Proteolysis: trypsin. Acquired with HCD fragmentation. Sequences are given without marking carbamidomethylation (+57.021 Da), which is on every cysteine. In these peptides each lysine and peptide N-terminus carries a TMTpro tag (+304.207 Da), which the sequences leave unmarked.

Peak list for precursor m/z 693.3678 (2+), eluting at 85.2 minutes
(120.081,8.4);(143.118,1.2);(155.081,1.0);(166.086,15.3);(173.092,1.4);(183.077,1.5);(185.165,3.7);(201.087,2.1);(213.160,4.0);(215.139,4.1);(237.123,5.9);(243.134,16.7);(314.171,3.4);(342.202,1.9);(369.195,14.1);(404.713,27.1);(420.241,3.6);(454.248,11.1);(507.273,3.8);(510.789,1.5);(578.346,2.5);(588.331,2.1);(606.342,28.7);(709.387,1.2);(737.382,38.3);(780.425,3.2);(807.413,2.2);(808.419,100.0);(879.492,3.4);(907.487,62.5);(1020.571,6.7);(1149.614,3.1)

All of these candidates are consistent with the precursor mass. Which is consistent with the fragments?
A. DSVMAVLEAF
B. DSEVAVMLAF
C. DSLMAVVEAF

A = DSVMAVLEAF.

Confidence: very high, 99%
Fragment assignments: 808.419: b5, 907.487: b6, 737.382: b4, 606.342: b3, 243.134: internal-LE, 166.086: y1, 120.081: imm F, 1020.571: b7, 237.123: y2, 215.139: internal-LE-CO, 213.160: internal-VL, 507.273: b2, 185.165: internal-VL-CO, 420.241: b1, 879.492: a6, 314.171: internal-LEA, 780.425: a5, 1149.614: b8, 578.346: a3, 201.087: internal-EA, 588.331: b3-H2O, 342.202: internal-VLE, 183.077: internal-EA-H2O, 173.092: internal-EA-CO, 709.387: a4